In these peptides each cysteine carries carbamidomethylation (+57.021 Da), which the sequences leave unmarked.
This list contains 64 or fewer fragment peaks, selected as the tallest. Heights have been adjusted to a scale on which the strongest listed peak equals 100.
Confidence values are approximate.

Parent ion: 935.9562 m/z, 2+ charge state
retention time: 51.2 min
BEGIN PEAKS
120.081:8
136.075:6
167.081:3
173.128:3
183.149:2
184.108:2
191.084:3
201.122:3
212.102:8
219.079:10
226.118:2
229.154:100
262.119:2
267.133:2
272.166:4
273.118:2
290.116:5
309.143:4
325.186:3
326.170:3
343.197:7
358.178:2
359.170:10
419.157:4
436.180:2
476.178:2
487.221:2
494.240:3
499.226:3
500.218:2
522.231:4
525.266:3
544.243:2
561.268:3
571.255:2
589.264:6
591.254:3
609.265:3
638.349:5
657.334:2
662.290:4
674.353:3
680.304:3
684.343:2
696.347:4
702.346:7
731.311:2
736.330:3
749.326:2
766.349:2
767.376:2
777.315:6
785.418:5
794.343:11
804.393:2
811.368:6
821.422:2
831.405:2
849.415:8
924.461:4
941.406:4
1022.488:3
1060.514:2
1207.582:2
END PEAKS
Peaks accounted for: 120.081: Imm-F, 136.075: Imm-Y, 184.108: int PN-CO, 191.084: a2, 212.102: int PN, 219.079: b2, 226.118: b3-CH4SO, 229.154: y2, 262.119: a3, 273.118: int SAN, 290.116: b3, 325.186: y3-H2O, 326.170: y3-NH3, 343.197: y3, 359.170: int FPN, 419.157: b4, 436.180: int YSAN, 476.178: b5, 522.231: int PNFY, 525.266: b6-CH4SO, 561.268: a6, 571.255: b6-H2O, 589.264: b6, 609.265: int PNFYS, 638.349: b7-CH4SO, 674.353: a7, 680.304: int PNFYSA, 684.343: b7-H2O, 702.346: b7, 785.418: b8-CH4SO, 821.422: a8, 831.405: b8-H2O, 849.415: b8, 1022.488: y9, 1060.514: b10, 1207.582: b11
Match: M(+15.99)AAEGLLFPNFYSANPL
Probability: 0.99
Modifications: oxidation on M1
Error: +0.4 ppm
Bonds covered: 11 of 16
Protein: N-acetylgalactosamine-6-sulfatase (GALNS, P34059)
Precursor neutral mass: 1869.898 Da

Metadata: The origin of the sample is Homo sapiens. Sample details: material: urine; clinical group: healthy; extract: protein fraction (ultrafiltration retentate, digested); fraction: fraction 3-5; method: LC-MS/MS, Q Exactive. The data were collected using HCD fragmentation.